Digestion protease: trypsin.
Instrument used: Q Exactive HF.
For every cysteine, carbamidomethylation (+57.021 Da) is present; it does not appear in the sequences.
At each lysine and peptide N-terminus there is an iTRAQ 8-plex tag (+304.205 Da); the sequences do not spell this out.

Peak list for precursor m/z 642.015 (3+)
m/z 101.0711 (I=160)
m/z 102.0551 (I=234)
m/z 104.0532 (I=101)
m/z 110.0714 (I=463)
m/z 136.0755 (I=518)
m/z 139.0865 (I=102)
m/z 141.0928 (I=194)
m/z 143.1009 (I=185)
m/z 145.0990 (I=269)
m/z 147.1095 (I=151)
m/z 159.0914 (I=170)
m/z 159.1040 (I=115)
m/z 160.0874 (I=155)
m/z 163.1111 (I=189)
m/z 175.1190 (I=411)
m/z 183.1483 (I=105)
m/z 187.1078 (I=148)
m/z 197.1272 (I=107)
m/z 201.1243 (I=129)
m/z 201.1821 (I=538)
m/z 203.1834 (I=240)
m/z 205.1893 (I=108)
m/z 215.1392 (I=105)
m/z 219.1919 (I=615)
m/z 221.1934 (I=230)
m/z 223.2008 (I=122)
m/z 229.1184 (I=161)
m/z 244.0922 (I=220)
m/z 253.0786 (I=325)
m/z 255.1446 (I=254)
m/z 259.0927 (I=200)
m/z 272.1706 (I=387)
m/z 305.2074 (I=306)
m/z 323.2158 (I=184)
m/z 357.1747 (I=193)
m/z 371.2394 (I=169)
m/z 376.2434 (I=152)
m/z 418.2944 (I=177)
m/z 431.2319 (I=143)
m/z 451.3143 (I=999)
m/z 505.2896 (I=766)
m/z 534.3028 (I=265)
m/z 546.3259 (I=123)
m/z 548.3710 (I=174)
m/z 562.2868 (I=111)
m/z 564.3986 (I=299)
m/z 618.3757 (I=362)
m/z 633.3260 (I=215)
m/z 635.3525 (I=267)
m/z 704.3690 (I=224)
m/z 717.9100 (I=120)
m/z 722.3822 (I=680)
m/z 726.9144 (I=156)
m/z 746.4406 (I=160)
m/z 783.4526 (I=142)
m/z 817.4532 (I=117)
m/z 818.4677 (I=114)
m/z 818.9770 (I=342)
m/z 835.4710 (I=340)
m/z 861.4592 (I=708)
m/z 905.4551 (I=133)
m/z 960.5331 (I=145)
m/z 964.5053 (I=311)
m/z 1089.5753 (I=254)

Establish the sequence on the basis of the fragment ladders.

Precursor at m/z 642.015 and 3+, hence neutral mass 1923.023 Da.

Here is the y series, read from the C-terminus and starting from water plus a proton (19.018):
y1 175.1190: +156.1012 = R
y2 272.1706: +97.0516 = P
y3 371.2394: +99.0688 = V
y4 534.3028: +163.0634 = Y
y5 635.3525: +101.0497 = T
y6 722.3822: +87.0297 = S
y7 835.4710: +113.0888 = L/I
y8 964.5053: +129.0343 = E
MH+ - last y ion: 959.53 = an open gap

b ladder from the N-terminus, baseline proton = 1.007:
b? 746.4406: +745.4333 = an open gap
b? 861.4592: +115.0186 = D
b? 960.5331: +99.0739 = V
b? 1089.5753: +129.0422 = E

Combined: <745.4333>DVELSTYVPR. These steps give only the mass of each gap. L stands for leucine or isoleucine, which have the same mass.

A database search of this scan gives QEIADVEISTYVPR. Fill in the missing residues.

[iTRAQ8plex]-QEIA weighs 745.428, for the gap of 745.4333.
Calculated mass 1923.026 Da; observed 1923.023 Da.

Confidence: high
Peak identities: 101.0711 = immonium Q | 102.0551 = immonium E | 136.0755 = immonium Y | 175.1190 = y1 | 255.1446 = y2-NH3 | 272.1706 = y2 | 371.2394 = y3 | 534.3028 = y4 | 635.3525 = y5 | 704.3690 = y6-H2O | 722.3822 = y6 | 746.4406 = b4 | 817.4532 = y7-H2O | 835.4710 = y7 | 861.4592 = b5 | 960.5331 = b6 | 964.5053 = y8 | 1089.5753 = b7